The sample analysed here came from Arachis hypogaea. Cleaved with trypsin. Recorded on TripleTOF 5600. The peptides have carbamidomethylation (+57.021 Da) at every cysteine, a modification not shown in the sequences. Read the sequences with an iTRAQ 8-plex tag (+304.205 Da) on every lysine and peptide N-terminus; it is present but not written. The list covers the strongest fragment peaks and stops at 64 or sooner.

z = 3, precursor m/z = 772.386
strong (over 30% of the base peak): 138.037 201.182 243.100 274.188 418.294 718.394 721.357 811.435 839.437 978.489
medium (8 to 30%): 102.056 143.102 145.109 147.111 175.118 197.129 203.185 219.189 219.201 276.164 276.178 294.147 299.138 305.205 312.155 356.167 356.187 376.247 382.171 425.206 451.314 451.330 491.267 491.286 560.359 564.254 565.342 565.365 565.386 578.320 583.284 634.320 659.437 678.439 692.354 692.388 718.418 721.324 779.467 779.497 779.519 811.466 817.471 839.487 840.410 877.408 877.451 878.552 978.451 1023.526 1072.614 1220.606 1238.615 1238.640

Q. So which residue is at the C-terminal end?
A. Residue: arginine (R).

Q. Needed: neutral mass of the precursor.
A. In daltons, 2314.136, from (m/z − 1.00728) × 3.

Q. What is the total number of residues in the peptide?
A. Length: 20 residues.

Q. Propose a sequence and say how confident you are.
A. LCGGFPSNTVTGVSTSGDVR
How sure: 0.99

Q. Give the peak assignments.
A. 175.118 = y1, 274.188 = y2, 299.138 = int(PSN), 418.294 = b1, 578.320 = b2, 634.320 = y6, 721.357 = y7, 839.437 = b5, 877.451 = y9, 978.489 = y10, 1023.526 = b7, 1220.606 = b9-H2O, 1238.615 = b9

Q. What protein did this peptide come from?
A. Peptidase A1 domain-containing protein (Ahy_A09g043452, A0A445BI98), residues 110 to 129.

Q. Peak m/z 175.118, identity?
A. m/z 175.118 is assigned as y1, that is, the last residue (R), charge 1+.

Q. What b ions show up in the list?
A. b1, b2, b5, b7 and b9.